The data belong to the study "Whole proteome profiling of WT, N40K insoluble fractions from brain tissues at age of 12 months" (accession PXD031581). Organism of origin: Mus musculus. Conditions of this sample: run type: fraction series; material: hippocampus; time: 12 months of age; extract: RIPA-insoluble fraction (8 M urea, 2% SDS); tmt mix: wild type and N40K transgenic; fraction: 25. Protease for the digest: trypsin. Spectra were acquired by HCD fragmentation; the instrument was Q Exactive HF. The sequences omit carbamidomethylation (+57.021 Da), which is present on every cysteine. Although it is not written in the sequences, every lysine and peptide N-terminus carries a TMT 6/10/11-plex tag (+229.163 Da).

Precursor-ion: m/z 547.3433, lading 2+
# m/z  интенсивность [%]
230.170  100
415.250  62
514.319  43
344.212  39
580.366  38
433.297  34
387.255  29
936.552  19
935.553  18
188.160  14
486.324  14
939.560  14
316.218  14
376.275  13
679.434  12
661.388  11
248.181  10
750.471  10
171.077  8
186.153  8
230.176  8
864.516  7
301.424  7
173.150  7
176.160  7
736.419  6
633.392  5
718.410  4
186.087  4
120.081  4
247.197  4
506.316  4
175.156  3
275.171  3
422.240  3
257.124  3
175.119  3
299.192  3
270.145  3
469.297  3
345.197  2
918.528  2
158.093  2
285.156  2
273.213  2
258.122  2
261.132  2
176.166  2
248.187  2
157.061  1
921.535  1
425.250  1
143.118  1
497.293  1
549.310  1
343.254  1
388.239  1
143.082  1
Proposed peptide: LGGGFGK (0.25); or LGGGGFK (0.25)
The peaks leave doubt about the order of one residue pair.
Annotation (first sequence): 120.081 -> Imm-F, 230.170 -> intact tag, 343.254 -> b1, 376.275 -> y1, 433.297 -> y2, 486.324 -> a4, 514.319 -> b4, 580.366 -> y3, 633.392 -> a5, 661.388 -> b5, 718.410 -> b6